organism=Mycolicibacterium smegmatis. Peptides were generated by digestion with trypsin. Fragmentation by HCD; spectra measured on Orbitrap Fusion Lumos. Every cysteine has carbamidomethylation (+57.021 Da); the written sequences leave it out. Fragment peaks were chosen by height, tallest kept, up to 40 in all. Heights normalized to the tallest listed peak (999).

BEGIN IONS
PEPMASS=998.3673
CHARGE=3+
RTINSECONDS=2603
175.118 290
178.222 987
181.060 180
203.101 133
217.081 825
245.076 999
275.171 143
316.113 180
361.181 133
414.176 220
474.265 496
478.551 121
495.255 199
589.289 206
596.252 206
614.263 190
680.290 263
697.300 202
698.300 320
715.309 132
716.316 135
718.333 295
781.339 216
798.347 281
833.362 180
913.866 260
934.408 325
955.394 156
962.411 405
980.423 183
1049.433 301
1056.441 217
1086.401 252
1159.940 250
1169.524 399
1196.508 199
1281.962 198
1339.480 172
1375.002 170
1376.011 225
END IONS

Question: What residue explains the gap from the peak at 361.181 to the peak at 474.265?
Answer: The peaks are 113.084 apart, matching leucine or isoleucine (L/I) with residue mass 113.084.

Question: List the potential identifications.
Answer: DEADDEFDDDREDDDFDTDEDLADR
Chance of being right: 99%

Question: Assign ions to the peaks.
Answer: 245.076 b2; 217.081 a2; 474.265 y4; 934.408 y8; 1049.433 y9; 718.333 y6; 175.118 y1; 913.866 y15++; 1086.401 y18++; 1159.940 y19++; 589.289 y5; 1196.508 y10; 1281.962 y21++; 316.113 b3; 833.362 y7; 1339.480 y22++; 1375.002 y23++; 361.181 y3

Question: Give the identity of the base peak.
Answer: m/z 245.076 is labelled b2, which refers to the first 2 residues (DE), charge 1+.

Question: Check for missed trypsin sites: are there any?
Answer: Yes: after R11 (1 in all).

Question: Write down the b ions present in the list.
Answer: b2 and b3.